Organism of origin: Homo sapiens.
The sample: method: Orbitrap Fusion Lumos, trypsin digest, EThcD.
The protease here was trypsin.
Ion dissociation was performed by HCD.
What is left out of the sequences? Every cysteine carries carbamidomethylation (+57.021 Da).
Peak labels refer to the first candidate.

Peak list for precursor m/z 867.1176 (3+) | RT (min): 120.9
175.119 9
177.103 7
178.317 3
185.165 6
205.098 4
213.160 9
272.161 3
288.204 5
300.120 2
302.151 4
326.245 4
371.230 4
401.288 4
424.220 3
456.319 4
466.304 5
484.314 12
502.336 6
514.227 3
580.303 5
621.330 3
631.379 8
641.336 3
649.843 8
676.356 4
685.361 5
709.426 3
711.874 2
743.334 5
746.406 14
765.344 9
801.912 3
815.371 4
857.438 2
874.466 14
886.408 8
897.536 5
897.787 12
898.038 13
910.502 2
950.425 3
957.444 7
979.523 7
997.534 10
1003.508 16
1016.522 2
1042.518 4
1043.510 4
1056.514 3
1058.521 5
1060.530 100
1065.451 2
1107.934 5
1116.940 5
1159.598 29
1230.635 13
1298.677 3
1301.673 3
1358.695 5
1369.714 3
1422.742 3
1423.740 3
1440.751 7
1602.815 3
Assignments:
ion	m/z
y1	175.119
y2	288.204
y3	401.288
y4	502.336
y5	631.379
y6	746.406
y7	874.466
y8	1003.508
y9	1060.530
y10	1159.598
y10(2+)	580.303
y11	1230.635
y12	1301.673
y13	1358.695
y15	1602.815
y15(2+)	801.912
y20(2+)	1058.521
b2	213.160
b3	326.245
b5	484.314
b7	709.426
b9	910.502
b10	997.534
b13	1298.677
b14	1369.714
b15	1440.751
y7-17	857.438
y9-18	1042.518
y9-17	1043.510
b5-18	466.304
b10-18	979.523
b15-18	1422.742
a2	185.165
a5	456.319
internal-FG-28	177.103
internal-FG	205.098
internal-LGT	272.161
internal-PFG	302.151
internal-VLGT	371.230
internal-PQSNS	514.227
b15-18+i	1423.740
Sequence: LVLGTPQSNSPFGAAVGEQN[+0.9840]ETLIR
Probability: 99%
Formula: C113H183N31O39; Theoretical neutral mass: 2598.3289 Da; Share of listed intensity explained: 75%; Bond coverage: 19 of 24; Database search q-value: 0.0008; From protein: FRAS1-related extracellular matrix protein 2 (FREM2, Q5SZK8); Measured neutral mass: 2598.331 Da; Stretches of unproven order: L1-V2, G4-T5, P6-Q7, S8-N9, P11-F12